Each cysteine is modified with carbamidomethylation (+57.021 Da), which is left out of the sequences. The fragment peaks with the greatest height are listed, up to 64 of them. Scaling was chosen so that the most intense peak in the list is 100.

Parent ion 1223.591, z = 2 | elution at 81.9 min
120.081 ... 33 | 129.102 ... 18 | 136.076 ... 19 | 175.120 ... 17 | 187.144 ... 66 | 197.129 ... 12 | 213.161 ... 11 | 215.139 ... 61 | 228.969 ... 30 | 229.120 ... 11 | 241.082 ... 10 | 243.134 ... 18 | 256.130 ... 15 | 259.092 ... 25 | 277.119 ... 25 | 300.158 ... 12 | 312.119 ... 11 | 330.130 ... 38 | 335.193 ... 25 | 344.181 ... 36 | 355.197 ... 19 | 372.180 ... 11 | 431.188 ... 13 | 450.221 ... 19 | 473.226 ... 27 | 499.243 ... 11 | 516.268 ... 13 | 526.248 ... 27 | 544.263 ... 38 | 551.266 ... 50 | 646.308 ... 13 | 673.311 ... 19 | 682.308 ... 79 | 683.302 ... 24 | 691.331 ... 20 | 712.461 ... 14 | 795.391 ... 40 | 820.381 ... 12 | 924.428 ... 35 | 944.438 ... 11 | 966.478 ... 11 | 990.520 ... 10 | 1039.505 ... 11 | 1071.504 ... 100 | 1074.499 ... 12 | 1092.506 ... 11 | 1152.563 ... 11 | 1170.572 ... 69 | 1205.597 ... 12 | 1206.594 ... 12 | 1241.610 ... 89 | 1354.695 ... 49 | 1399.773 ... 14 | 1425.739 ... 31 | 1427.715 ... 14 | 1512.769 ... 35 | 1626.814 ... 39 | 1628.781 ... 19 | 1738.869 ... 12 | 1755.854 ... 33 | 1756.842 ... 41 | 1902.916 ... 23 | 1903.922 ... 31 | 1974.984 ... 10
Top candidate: TLEEAFENSALAVFEIMTDTSK 99%
Molecular formula: C107H168N24O39S
Backbone bonds with an ion: 18 of 21
Observed mass: 2445.167 Da
Residues the ladder does not order: T1-L2, T20-K22
What each peak is: y3 (335.193), y4 (450.221), y5 (551.266), y6 (682.308), y7 (795.391), y8 (924.428), y9 (1071.504), y10 (1170.572), y11 (1241.610), y12 (1354.695), y13 (1425.739), y14 (1512.769), y15 (1626.814), y16 (1755.854), y17 (1902.916), b2 (215.139), b3 (344.181), b4 (473.226), b5 (544.263), b6 (691.331), b7 (820.381), y1-18 (129.102), y10-18 (1152.563), b2-18 (197.129), b5-18 (526.248), a2 (187.144), a5 (516.268), EE-18 internal (241.082), LE internal (243.134), EE internal (259.092), FE internal (277.119), EEA-18 internal (312.119), EEA internal (330.130), LEE internal (372.180), Imm-F (120.081), y17 iso1 (1903.922)

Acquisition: Experimental condition: organism: Metallosphaera javensis; material: whole cells; treatment: none (host monoculture). enzyme=trypsin. Mass spectrometer Orbitrap Exploris 480, fragmentation HCD.